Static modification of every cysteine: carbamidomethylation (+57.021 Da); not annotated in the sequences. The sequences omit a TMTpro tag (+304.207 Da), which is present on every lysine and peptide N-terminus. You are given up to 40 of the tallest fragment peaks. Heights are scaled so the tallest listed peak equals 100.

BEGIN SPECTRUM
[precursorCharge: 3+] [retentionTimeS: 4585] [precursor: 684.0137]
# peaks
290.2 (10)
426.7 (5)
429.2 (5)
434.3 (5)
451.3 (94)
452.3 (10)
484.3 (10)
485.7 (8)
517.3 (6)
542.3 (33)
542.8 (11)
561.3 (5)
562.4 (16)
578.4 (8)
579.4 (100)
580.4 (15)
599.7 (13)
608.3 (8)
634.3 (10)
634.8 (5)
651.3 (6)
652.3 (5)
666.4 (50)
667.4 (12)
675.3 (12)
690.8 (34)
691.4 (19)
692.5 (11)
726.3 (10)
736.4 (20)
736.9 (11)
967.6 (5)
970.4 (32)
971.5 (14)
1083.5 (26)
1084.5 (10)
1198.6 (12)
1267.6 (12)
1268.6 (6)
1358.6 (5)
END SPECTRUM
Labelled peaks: 451.3 y1 +K, 579.4 y2 +Q, 290.2 y2(2+), 692.5 y3 +L, 426.7 y4(2+) +C, 967.6 y5 +D, 484.3 y5(2+), 434.3 b1 +E, 726.3 b3 +YE, 970.4 b5 +DE, 485.7 b5(2+), 1083.5 b6 +I, 542.3 b6(2+), 1198.6 b7 +D, 599.7 b7(2+), 1358.6 b8 +C, 736.4 b9(2+) +L, 561.3 y2-18, 562.4 y2-17, 452.3 y1 isotope, 580.4 y2 isotope, 971.5 b5 isotope, 1084.5 b6 isotope
Peptide matches: {"EYEDEIDCLQK": "99%"}
Molecular formula: C76[13C]14H142N16[15N]4O31S | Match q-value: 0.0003 | Protein match: ORC ubiquitin ligase 1 (OBI1, Q5W0B1) | Species: Homo sapiens | Precursor neutral mass: 2049.019 Da | Order taken from the database: Y2-E3, D4-E5

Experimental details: The sample was sourced from Homo sapiens. Cleavage enzyme: trypsin. Fragmentation = CID. MS2 resolution: low (0.5 m/z tolerance).